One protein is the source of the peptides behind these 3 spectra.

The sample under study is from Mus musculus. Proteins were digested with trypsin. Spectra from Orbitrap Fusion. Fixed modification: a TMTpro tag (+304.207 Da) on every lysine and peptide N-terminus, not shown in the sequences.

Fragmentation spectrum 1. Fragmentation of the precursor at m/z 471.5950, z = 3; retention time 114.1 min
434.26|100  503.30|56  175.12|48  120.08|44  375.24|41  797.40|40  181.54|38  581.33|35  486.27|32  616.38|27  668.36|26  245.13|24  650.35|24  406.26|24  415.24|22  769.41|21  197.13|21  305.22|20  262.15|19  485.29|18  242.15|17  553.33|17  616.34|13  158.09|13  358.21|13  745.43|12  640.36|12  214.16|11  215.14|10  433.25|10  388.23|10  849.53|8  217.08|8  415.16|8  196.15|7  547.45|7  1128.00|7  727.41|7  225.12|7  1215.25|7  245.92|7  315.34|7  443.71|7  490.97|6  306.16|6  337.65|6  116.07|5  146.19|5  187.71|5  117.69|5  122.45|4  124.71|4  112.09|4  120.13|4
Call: EFSEIQLSR
Probability: 99%
Marked peaks:
175.12,y1
262.15,y2
375.24,y3
503.30,y4
616.38,y5
745.43,y6
434.26,b1
581.33,b2
668.36,b3
797.40,b4
158.09,y1-NH3
245.13,y2-NH3
358.21,y3-NH3
485.29,y4-H2O
486.27,y4-NH3
727.41,y6-H2O
650.35,b3-H2O
406.26,a1
553.33,a2
640.36,a3
769.41,a4
214.16,internal IQ-CO
217.08,internal SE
242.15,internal IQ
112.09,imm(R-NH3)
120.08,imm(F)
305.22,cleaved tag

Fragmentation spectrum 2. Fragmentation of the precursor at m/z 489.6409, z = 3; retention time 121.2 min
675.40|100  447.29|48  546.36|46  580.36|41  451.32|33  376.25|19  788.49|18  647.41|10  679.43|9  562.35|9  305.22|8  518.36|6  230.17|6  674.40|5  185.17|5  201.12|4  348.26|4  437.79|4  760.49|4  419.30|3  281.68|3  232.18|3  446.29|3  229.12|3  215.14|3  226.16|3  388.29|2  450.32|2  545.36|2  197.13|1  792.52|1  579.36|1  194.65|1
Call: AAVELVEK
Probability: 99%
Marked peaks:
451.32,y1
226.16,y1 2+
580.36,y2
679.43,y3
792.52,y4
376.25,b1
447.29,b2
546.36,b3
675.40,b4
788.49,b5
562.35,y2-H2O
281.68,y2-H2O 2+
348.26,a1
419.30,a2
518.36,a3
647.41,a4
760.49,a5
201.12,internal VE-CO
229.12,internal VE
305.22,cleaved tag

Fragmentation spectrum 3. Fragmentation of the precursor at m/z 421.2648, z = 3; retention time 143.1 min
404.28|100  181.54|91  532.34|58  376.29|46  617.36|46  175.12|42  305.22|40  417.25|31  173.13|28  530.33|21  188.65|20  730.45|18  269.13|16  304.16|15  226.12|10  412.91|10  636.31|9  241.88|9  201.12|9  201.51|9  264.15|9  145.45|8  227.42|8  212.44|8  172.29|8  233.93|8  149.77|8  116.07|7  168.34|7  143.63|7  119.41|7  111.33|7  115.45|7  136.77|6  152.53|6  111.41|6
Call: VQLSLLER
Probability: 99%
Marked peaks:
175.12,y1
304.16,y2
417.25,y3
530.33,y4
617.36,y5
730.45,y6
404.28,b1
532.34,b2
376.29,a1
173.13,internal LS-CO
201.12,internal LS
305.22,cleaved tag

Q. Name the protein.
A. Monofunctional C1-tetrahydrofolate synthase, mitochondrial (Mthfd1l, Q3V3R1).

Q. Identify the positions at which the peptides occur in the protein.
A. AAVELVEK (205-212), VQLSLLER (397-404), EFSEIQLSR (530-538).

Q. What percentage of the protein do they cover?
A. 25 out of 977 residues (3%).